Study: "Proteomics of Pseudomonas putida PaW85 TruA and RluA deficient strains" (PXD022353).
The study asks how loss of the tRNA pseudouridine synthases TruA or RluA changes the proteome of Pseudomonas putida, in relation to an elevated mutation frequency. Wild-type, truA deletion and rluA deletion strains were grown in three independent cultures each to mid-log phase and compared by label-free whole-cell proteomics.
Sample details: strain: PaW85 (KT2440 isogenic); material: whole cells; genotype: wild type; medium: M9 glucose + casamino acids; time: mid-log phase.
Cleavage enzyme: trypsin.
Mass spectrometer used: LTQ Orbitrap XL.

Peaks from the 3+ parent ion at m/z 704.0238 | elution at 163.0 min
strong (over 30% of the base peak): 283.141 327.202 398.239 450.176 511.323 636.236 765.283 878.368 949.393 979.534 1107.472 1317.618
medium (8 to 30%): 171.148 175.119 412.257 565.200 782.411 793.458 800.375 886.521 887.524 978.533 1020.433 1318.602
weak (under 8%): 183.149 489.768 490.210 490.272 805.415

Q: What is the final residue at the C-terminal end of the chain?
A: The residue is arginine (R).

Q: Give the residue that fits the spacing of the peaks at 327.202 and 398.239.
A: Gap: 71.037 | Match: alanine (A) | Residue mass: 71.037

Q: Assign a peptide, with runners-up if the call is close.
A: VVQALPGQPLSAALEADC[Carbamidomethyl]DR, 0.99

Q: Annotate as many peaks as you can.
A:
a2: 171.15
y1: 175.12
PGQ internal: 283.14
b3: 327.20
b4: 398.24
VQAL internal: 412.26
y3: 450.18
b5: 511.32
y4: 565.20
y5: 636.24
y6: 765.28
b8: 793.46
y15^2: 800.38
y7: 878.37
y9: 1020.43
y10: 1107.47
y12: 1317.62